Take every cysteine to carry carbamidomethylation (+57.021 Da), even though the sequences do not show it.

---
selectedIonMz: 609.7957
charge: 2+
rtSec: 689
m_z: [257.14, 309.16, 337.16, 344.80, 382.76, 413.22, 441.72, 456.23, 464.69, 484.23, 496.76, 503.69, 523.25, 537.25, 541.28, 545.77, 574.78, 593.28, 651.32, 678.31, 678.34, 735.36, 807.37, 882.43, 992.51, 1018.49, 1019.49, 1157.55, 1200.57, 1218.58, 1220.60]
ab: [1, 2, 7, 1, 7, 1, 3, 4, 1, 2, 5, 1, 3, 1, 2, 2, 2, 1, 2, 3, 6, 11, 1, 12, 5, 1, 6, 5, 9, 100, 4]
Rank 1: AGAHFGHQTHR (prob. 99%)
Mods: none
Molecular formula: C52H75N21O14
Error: -2.8 ppm
Backbone bonds with an ion: 7 of 10
Protein's organism: Caulobacter vibrioides
Cleavage: one end was not made by the enzyme
Identified fragments: 1218.58 -> precursor, 882.43 -> y(7), 735.36 -> y(6), 337.16 -> b(4), 1019.49 -> y(8), 678.34 -> y(5), 441.72 -> y(7)(2+), 523.25 -> b(6)-H2O, 678.31 -> b(7), 545.77 -> y(9)(2+), 309.16 -> a(4), 484.23 -> b(5), 541.28 -> y(4), 537.25 -> y(9)-NH3(2+), 413.22 -> y(3)

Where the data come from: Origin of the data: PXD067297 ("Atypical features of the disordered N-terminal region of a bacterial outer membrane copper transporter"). The sample comes from Caulobacter vibrioides NA1000. Recorded for this sample: strain: NA1000; medium: PYE. Digest: trypsin. Instrument | timsTOF Pro.